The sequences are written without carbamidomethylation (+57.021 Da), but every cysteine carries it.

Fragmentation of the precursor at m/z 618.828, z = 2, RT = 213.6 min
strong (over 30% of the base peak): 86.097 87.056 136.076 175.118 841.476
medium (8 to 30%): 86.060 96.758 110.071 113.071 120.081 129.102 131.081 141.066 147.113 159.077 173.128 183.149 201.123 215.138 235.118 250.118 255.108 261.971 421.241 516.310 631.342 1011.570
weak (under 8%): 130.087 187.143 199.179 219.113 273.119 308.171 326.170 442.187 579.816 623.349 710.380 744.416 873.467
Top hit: LSYDDAIQALK
Probability: 0.90
Other candidates: none in contention
Mods: none; Formula: C55H89N13O19; Calculated monoisotopic mass: 1235.6398 Da; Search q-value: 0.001
Explained peaks: 147.113: y1+ | 873.467: y8+ | 201.123: b2+ | 129.102: y1-H2O+ | 130.087: y1-NH3+ | 173.128: a2+ | 86.097: L/I immonium | 136.076: Y immonium
Probable second peptide in the scan: GTNYSSPHGIPIDLLDR (3+, m/z 618.98): 159.077: b2+ | 175.118: y1+ | 273.119: b3+ | 516.310: y4+ | 631.342: y5+ | 841.476: y7+

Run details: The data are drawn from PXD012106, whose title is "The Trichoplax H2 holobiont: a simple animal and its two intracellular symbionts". The sample was prepared from Trichoplax sp. H2. Recorded for this sample: material: whole animals. Peptides were produced with trypsin as the protease. Setup: Q Exactive, HCD.